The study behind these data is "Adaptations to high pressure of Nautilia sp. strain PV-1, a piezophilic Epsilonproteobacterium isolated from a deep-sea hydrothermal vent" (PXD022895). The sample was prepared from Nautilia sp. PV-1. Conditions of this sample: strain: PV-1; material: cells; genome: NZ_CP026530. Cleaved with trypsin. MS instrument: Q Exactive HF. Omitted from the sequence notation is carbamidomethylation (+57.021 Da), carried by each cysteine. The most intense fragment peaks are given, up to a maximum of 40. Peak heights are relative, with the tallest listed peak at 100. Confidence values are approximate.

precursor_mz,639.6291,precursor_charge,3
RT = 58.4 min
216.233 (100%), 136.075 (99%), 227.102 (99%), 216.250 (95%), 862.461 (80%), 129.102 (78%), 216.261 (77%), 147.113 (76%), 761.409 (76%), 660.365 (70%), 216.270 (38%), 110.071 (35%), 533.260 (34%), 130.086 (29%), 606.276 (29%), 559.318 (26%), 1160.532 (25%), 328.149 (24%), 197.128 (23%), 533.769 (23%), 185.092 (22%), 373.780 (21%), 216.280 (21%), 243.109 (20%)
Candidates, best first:
* IGM[+15.9949]M[+15.9949]GYGSPETTTGGNALK - 0.90
Molecular formula: C79H129N21O30S2
Mass error: -0.0 ppm
Intensity explained: 47%
Cleavages seen: 5 of 18
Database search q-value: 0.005
Protein: Protein RecA (recA, B9L7U2)
Peak assignments:
129.102,y1-H2O
130.086,y1-NH3
136.075,imm. Y
147.113,y1
243.109,int(GNA)
328.149,int(PET)
559.318,y6
660.365,y7
761.409,y8
862.461,y9